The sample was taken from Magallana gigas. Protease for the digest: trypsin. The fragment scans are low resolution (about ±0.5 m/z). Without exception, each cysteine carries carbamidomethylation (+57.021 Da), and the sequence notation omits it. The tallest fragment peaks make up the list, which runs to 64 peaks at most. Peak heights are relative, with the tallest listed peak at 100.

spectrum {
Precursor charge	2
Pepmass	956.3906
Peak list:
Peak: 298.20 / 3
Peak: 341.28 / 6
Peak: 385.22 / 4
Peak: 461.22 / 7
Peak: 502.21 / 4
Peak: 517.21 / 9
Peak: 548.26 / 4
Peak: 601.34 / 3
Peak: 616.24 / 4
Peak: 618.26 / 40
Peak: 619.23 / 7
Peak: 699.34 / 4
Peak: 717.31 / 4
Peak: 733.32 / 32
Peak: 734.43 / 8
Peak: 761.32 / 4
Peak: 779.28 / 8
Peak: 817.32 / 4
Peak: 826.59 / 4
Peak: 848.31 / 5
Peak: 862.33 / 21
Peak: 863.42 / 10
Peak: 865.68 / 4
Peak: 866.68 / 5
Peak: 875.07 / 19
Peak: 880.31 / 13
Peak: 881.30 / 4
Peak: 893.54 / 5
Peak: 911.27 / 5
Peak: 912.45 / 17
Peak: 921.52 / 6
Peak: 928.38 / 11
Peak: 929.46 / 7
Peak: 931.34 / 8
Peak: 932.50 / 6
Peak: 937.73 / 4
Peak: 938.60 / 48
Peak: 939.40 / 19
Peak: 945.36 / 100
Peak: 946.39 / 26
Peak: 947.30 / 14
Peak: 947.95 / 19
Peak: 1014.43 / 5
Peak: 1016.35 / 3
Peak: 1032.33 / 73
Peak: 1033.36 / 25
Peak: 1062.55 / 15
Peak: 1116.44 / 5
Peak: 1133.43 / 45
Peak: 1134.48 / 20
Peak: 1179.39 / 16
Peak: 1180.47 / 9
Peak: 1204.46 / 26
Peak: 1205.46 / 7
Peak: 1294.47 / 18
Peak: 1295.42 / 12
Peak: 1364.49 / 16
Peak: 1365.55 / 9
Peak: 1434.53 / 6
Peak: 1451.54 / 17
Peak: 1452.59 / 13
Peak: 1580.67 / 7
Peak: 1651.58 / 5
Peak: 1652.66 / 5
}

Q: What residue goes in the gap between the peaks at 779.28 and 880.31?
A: Subtraction gives 101.03, which matches the residue mass of threonine (T) (101.05).

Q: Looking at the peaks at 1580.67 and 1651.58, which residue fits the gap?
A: The residue mass of alanine (A) is 71.04, which matches the gap of 70.91.

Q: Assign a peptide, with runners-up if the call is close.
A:
* YPAESCATSPDDTNNNR | 99%

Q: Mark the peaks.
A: 945.36: y8 | 1032.33: y9 | 1133.43: y10 | 618.26: y5 | 733.32: y6 | 946.39: y8 isotope | 1204.46: y11 | 1033.36: y9 isotope | 862.33: b8-H2O | 1134.48: y10 isotope | 875.07: y16^2+ | 1294.47: b12 | 1451.54: y13 | 1179.39: b11 | 1364.49: y12 | 1452.59: y13 isotope | 880.31: b8 | 1295.42: b12 isotope | 928.38: y8-NH3 | 863.42: b8-H2O isotope | 1180.47: b11 isotope | 517.21: y4 | 1365.55: y12 isotope | 779.28: b7 | 734.43: y6 isotope | 619.23: y5 isotope | 1205.46: y11 isotope | 461.22: b4 | 1580.67: y14 | 929.46: y8-NH3 isotope | 1434.53: y13-NH3 | 1014.43: y9-H2O | 1651.58: y15 | 1652.66: y15 isotope | 848.31: y7 | 1116.44: y10-NH3 | 761.32: b7-H2O | 817.32: y15-H2O^2+ | 717.31: y13-H2O^2+ | 548.26: b5 | 385.22: y3-H2O | 881.30: b8 isotope | 601.34: y5-NH3

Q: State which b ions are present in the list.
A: b4, b5, b7, b8, b11 and b12.

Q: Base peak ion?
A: mz=945.36; ion=y8; description=the last 8 residues (PDDTNNNR), charge 1+